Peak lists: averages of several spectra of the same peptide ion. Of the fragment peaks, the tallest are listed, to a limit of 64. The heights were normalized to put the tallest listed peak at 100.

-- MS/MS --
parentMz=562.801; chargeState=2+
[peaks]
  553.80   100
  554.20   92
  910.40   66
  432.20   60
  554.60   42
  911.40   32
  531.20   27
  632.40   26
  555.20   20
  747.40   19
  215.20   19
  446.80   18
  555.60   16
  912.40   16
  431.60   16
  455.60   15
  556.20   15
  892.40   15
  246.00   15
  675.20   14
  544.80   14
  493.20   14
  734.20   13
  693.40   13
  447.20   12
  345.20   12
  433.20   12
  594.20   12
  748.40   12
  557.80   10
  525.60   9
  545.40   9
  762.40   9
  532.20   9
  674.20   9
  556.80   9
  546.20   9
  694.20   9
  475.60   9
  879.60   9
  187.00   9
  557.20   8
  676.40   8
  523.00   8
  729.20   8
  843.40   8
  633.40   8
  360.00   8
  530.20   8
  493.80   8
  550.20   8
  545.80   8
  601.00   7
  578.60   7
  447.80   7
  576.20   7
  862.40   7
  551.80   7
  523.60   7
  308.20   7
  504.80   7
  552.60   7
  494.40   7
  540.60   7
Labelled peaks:
- 246.00: y2
- 345.20: y3
- 432.20: y4
- 531.20: y5
- 632.40: y6
- 747.40: y7
- 910.40: y8
- 215.20: b2
- 493.20: b4
- 594.20: b5
- 693.40: b6
- 879.60: b8
- 892.40: y8-H2O
- 360.00: b3-H2O
- 576.20: b5-H2O
- 762.40: b7-H2O
- 862.40: b8-NH3
- 187.00: a2
- 553.80: prec-H2O++
- 433.20: y4 M+1
- 532.20: y5 M+1
- 633.40: y6 M+1
- 748.40: y7 M+1
- 911.40: y8 M+1
Proposed sequence: LTYDTVSVAR
Confidence in the match: almost certain
Modified residues: none; Elemental formula: C49H81N13O17; Calculated mass: 1123.5873 Da; Share of listed intensity explained: 50%; Bond coverage: 7 of 9

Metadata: Biological source: Danio rerio. MS/MS fragmentation: CID. Fragment m/z values are accurate only to about 0.5.